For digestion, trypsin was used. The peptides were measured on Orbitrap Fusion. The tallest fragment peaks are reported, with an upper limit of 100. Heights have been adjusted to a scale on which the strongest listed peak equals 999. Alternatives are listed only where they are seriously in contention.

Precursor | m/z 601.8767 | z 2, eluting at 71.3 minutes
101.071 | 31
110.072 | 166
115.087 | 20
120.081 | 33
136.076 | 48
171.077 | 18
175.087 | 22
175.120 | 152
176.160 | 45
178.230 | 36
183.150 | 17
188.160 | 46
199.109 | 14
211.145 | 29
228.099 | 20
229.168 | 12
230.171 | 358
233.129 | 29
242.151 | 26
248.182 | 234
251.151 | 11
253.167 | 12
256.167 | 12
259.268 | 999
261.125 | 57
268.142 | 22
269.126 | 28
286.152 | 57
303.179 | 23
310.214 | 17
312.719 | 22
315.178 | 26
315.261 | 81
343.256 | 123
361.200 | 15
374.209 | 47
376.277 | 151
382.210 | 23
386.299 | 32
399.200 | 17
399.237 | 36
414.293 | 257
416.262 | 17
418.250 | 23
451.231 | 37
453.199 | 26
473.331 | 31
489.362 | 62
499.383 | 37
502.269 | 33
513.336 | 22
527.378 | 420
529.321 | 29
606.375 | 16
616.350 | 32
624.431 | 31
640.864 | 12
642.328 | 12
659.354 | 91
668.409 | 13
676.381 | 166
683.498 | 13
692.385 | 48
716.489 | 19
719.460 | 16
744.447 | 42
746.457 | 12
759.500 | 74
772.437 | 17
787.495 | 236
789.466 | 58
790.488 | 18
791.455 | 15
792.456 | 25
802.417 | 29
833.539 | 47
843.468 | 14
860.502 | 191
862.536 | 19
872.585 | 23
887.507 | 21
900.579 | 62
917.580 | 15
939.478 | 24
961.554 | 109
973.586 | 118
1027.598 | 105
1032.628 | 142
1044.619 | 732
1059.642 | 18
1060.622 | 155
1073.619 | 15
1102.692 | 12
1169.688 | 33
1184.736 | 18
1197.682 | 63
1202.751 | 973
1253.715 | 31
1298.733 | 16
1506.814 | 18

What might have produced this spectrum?
[+229.1629]-LALPYLQR
Conf.: very high, 99%
Other contenders: n/a

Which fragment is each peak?
imm(Q) (101.071), imm(Y) (136.076), y1+ (175.120), tag ion (230.171), y2-NH3+ (286.152), y2+ (303.179), a1+ (315.261), b1+ (343.256), internal LPY (374.209), a2+ (386.299), y3-NH3+ (399.237), b2+ (414.293), y3+ (416.262), a3+ (499.383), internal PYLQ (502.269), b3+ (527.378), b4+ (624.431), y5-NH3+ (659.354), y5+ (676.381), a5+ (759.500), y6-NH3+ (772.437), b5+ (787.495), y6+ (789.466), y7-NH3+ (843.468), y7+ (860.502), a6+ (872.585), b6+ (900.579), parent+ (1202.751)

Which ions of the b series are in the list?
b1, b2, b3, b4, b5 and b6.

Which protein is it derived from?
TPR repeat-containing protein YrrB (yrrB, O34452), residues 110 to 117; the same sequence is also encoded elsewhere (other genes: 1).